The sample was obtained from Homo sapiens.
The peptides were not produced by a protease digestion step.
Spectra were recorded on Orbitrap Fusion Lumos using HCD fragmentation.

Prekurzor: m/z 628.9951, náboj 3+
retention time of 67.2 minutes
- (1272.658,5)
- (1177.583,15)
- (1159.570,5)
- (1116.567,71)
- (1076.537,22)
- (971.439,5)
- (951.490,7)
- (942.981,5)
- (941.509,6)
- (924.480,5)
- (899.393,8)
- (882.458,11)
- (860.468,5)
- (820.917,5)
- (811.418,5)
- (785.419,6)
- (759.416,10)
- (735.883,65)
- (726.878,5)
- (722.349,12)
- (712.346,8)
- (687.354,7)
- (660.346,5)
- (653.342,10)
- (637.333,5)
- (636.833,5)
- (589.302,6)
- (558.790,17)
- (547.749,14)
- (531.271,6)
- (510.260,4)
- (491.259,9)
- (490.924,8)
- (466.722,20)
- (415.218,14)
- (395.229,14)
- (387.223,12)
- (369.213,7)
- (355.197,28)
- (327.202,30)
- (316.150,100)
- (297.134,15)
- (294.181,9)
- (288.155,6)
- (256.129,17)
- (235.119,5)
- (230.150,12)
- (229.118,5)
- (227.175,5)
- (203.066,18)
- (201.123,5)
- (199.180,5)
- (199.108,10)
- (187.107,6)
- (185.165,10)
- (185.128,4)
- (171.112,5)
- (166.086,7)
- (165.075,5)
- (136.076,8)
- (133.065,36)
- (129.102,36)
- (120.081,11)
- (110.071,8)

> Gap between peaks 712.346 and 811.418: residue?
Taking the difference yields 99.072, in agreement with valine (V), residue mass 99.068.

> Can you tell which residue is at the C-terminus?
Residue: phenylalanine (F).

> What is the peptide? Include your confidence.
  SDLVPTGVPHAVTTDTKF [firm, 99%]

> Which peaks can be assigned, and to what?
110.071 = H immonium, 120.081 = F immonium, 166.086 = y1, 171.112 = AV internal, 199.108 = PT internal, 201.123 = VT internal, 203.066 = b2, 229.118 = DL internal, 230.150 = TK internal, 235.119 = PH internal, 256.129 = PTG internal, 288.155 = a3, 294.181 = y2, 316.150 = b3, 355.197 = VPTG internal, 387.223 = a4, 395.229 = y3, 415.218 = b4, 510.260 = y4, 558.790 = y10++, 636.833 = y12++, 637.333 = y12++ 13C, 687.354 = y13++, 712.346 = y6, 726.878 = y14-H2O++, 735.883 = y14++, 785.419 = y15++, 811.418 = y7, 882.458 = y8, 1116.567 = y10, 1272.658 = y12